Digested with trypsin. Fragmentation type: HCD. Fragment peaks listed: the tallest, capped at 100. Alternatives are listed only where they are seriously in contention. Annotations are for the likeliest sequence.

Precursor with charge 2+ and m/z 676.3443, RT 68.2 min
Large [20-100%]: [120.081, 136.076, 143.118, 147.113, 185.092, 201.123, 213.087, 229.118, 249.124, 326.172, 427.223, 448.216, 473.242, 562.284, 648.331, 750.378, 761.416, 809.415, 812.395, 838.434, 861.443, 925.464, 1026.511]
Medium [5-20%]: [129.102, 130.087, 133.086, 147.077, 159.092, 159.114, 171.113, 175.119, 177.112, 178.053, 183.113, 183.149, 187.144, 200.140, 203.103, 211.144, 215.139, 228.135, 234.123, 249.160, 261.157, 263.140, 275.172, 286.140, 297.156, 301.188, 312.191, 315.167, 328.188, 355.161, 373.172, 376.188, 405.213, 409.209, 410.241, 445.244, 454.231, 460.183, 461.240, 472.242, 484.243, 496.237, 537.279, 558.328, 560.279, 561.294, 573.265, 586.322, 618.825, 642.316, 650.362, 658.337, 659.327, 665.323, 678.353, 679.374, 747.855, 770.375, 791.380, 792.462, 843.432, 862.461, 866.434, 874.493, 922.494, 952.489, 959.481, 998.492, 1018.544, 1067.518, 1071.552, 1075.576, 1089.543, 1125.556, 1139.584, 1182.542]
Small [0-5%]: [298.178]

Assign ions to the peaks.
y1 +K at 147.113; y3 +AG at 275.172; y5 +GE at 461.240; y6 +T at 562.284; y8 +YL at 838.434; y9 +S at 925.464; y10 +T at 1026.511; y11 +I at 1139.584; y12^2+ +P at 618.825; b2 +DP at 213.087; b3 +I at 326.172; b4 +T at 427.223; y1-18 at 129.102; y1-17 at 130.087; y7-17 at 658.337; y9-18^2+ at 454.231; y11-18^2+ at 561.294; b4-18 at 409.209; b5-18 at 496.237; a2 at 185.092; a3 at 298.178; internal-PIT at 312.191; imm Y at 136.076

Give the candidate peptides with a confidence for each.
#1 DPITSYLTGEAGK, probability 90%

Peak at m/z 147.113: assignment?
The ion y1 gives the peak at m/z 147.113; it corresponds to the last residue (K), charge 1+.

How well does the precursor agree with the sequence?
Theoretical m/z = 676.3406, thus error = +5.4 ppm.